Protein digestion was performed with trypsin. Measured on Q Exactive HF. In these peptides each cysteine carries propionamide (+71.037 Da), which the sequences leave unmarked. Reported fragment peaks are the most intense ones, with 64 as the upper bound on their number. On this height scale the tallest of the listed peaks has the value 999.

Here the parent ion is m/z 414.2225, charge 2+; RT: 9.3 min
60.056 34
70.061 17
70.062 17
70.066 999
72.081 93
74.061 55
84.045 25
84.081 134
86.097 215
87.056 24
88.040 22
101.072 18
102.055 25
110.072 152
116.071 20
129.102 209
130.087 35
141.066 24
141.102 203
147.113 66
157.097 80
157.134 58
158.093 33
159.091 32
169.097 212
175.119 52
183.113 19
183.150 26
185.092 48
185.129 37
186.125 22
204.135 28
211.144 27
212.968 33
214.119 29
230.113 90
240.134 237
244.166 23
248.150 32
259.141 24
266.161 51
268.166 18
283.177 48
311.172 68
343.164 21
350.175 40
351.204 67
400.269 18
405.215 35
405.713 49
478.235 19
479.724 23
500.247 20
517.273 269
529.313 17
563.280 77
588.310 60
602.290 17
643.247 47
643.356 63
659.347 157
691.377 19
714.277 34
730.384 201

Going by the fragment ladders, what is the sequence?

The precursor at m/z 414.2225, charge 2+, has a neutral mass of 826.430 Da.

y series, read from the C-terminus, beginning at water plus a proton (19.018):
y1 147.113: +128.095 = K
y2 244.166: +97.053 = P
y3 400.269: +156.103 = R
y4 529.313: +129.044 = E
y5 643.356: +114.043 = N
y6 730.384: +87.028 = S
Last y ion to whole peptide (MH+): 97.05 = P

The peptide that matches is PSNERPK, with a calculated mass of 826.430 Da.

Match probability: 0.98
Peaks accounted for: [(147.113, "y1"), (244.166, "y2"), (400.269, "y3"), (529.313, "y4"), (643.356, "y5"), (730.384, "y6"), (185.092, "b2"), (129.102, "y1-H2O"), (130.087, "y1-NH3"), (157.097, "a2"), (405.215, "p-H2O^2+"), (405.713, "p-NH3^2+"), (70.066, "imm(P)"), (84.045, "imm(E-H2O)"), (84.081, "imm(K-NH3)"), (87.056, "imm(N)"), (102.055, "imm(E)")]